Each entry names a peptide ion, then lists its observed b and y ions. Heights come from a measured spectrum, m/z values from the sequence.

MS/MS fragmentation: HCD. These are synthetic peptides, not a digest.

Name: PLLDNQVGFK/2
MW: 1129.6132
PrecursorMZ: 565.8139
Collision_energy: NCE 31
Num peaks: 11
147.113 56 y(1)
211.144 85 b(2)
294.181 8 y(2)
324.228 13 b(3)
351.203 24 y(3)
439.255 10 b(4)
450.271 11 y(4)
692.373 27 y(6)
807.400 49 y(7)
920.484 100 y(8)
1033.568 50 y(9)

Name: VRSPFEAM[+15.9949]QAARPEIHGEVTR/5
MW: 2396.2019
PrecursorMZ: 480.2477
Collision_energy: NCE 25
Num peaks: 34
172.108 2 b(3)(2+)
175.119 3 y(1)
220.634 9 b(4)(2+)
256.177 4 b(2)
294.169 4 b(5)(2+)
343.209 18 b(3)
349.683 10 y(6)(2+)
358.690 10 b(6)(2+)
375.235 2 y(3)
394.208 5 b(7)(2+)
398.551 1 y(10)(3+)
406.225 11 y(7)(2+)
422.230 5 y(11)(3+)
440.262 4 b(4)
445.909 12 y(12)(3+)
467.726 2 b(8)(2+)
470.746 1 y(8)(2+)
488.595 26 y(13)(3+)
504.278 3 y(4)
519.272 5 y(9)(2+)
531.755 1 b(9)(2+)
537.607 47 y(14)(3+)
561.286 100 y(15)(3+)
587.330 35 b(5)
597.323 3 y(10)(2+)
604.300 41 y(16)(3+)
632.841 8 y(11)(2+)
653.323 5 y(17)(3+)
668.360 13 y(12)(2+)
698.358 4 y(6)
716.373 14 b(6)
732.389 14 y(13)(2+)
787.410 3 b(7)
805.907 2 y(14)(2+)

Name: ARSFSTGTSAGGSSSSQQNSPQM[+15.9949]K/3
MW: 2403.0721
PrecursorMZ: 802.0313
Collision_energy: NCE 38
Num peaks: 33
147.113 12 y(1)
228.146 6 b(2)
294.148 46 y(2)
315.178 4 b(3)
422.207 5 y(3)
448.217 5 b(9)(2+)
462.246 11 b(4)
512.246 5 b(11)(2+)
519.260 100 y(4)
532.245 5 y(9)(2+)
540.757 2 b(12)(2+)
549.278 15 b(5)
606.292 34 y(5)
650.326 17 b(6)
707.347 25 b(7)
720.334 23 y(6)
808.395 22 b(8)
848.393 11 y(7)
895.427 32 b(9)
943.417 3 b(20)(2+)
966.464 29 b(10)
976.452 3 y(8)
1023.485 19 b(11)
1063.484 8 y(9)
1080.507 20 b(12)
1150.516 9 y(10)
1167.539 12 b(13)
1237.548 5 y(11)
1254.571 8 b(14)
1341.603 8 b(15)
1381.601 3 y(13)
1428.635 5 b(16)
1556.694 4 b(17)

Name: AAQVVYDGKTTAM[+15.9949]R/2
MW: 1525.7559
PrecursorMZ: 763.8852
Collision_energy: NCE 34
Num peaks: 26
136.074 3 imm Y
143.081 16 b(2)
175.119 7 y(1)
271.140 100 b(3)
322.154 1 y(2)
370.208 52 b(4)
390.705 3 y(7)(2+)
393.191 2 y(3)
448.219 2 y(8)(2+)
469.277 10 b(5)
494.239 3 y(4)
529.750 9 y(9)(2+)
579.285 10 y(10)(2+)
595.287 9 y(5)
628.819 7 y(11)(2+)
632.340 2 b(6)
692.848 5 y(12)(2+)
723.382 4 y(6)
728.367 4 y(13)(2+)
747.367 1 b(7)
780.403 22 y(7)
895.430 18 y(8)
1033.531 1 b(10)
1058.494 43 y(9)
1157.562 26 y(10)
1256.630 8 y(11)

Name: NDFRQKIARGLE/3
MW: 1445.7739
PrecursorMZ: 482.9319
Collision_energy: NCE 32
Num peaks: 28
148.060 21 y(1)
230.077 13 b(2)
261.145 1 y(2)
267.127 1 b(4)(2+)
273.156 1 y(5)(2+)
318.166 1 y(3)
329.698 5 y(6)(2+)
331.156 1 b(5)(2+)
377.146 1 b(3)
393.745 3 y(7)(2+)
395.204 2 b(6)(2+)
451.746 11 b(7)(2+)
457.775 1 y(8)(2+)
474.267 8 y(4)
487.264 1 b(8)(2+)
533.247 4 b(4)
535.825 20 y(9)(2+)
545.304 100 y(5)
565.315 1 b(9)(2+)
593.826 4 b(10)(2+)
609.359 98 y(10)(2+)
650.368 9 b(11)(2+)
658.388 67 y(6)
661.305 8 b(5)
666.873 69 y(11)(2+)
786.483 4 y(7)
789.400 9 b(6)
914.542 2 y(8)

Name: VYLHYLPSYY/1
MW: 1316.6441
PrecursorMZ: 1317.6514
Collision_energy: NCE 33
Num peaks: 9
263.139 17 b(2)
345.145 6 y(2)
376.223 10 b(3)
513.282 93 b(4)
529.229 14 y(4)
642.313 6 y(5)
676.345 100 b(5)
789.429 33 b(6)
942.436 4 y(7)

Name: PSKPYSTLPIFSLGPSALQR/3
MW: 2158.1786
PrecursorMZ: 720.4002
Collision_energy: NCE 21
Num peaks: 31
175.119 3 y(1)
303.178 2 y(2)
313.187 6 b(3)
336.195 27 y(6)(2+)
364.706 8 y(7)(2+)
416.262 2 y(3)
421.248 7 y(8)(2+)
437.737 5 b(8)(2+)
464.764 6 y(9)(2+)
487.299 2 y(4)
542.805 6 b(10)(2+)
573.303 3 b(5)
574.331 11 y(5)
616.340 10 b(11)(2+)
643.367 3 y(12)(2+)
659.856 22 b(12)(2+)
671.383 68 y(6)
716.398 25 b(13)(2+)
728.405 100 y(7)
744.909 32 b(14)(2+)
761.383 3 b(7)
841.489 14 y(8)
874.467 11 b(8)
875.480 3 y(16)(2+)
928.521 14 y(9)
971.520 3 b(9)
1075.589 5 y(10)
1231.672 4 b(11)
1318.704 2 b(12)
1431.788 3 b(13)
1488.810 6 b(14)

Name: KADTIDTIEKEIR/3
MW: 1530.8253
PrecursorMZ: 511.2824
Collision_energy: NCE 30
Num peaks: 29
175.119 13 y(1)
200.139 6 b(2)
273.174 14 y(4)(2+)
288.203 51 y(2)
315.166 8 b(3)
322.666 2 b(6)(2+)
337.695 12 y(5)(2+)
373.190 5 b(7)(2+)
394.237 14 y(6)(2+)
416.214 6 b(4)
417.246 32 y(3)
444.761 65 y(7)(2+)
502.275 19 y(8)(2+)
529.298 7 b(5)
545.341 46 y(4)
558.817 16 y(9)(2+)
609.340 27 y(10)(2+)
622.822 10 b(11)(2+)
644.325 31 b(6)
666.854 58 y(11)(2+)
674.383 81 y(5)
679.364 2 b(12)(2+)
702.372 100 y(12)(2+)
745.373 30 b(7)
787.467 13 y(6)
858.457 7 b(8)
888.515 11 y(7)
987.499 5 b(9)
1003.542 17 y(8)

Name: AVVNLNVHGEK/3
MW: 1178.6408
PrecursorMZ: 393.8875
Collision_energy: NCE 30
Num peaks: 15
147.113 57 y(1)
167.092 7 y(3)(2+)
171.113 100 b(2)
235.622 5 y(4)(2+)
270.181 8 b(3)
333.177 47 y(3)
342.177 15 y(6)(2+)
398.719 19 y(7)(2+)
455.741 85 y(8)(2+)
470.236 57 y(4)
505.275 87 y(9)(2+)
569.304 36 y(5)
683.347 82 y(6)
796.431 73 y(7)
910.474 61 y(8)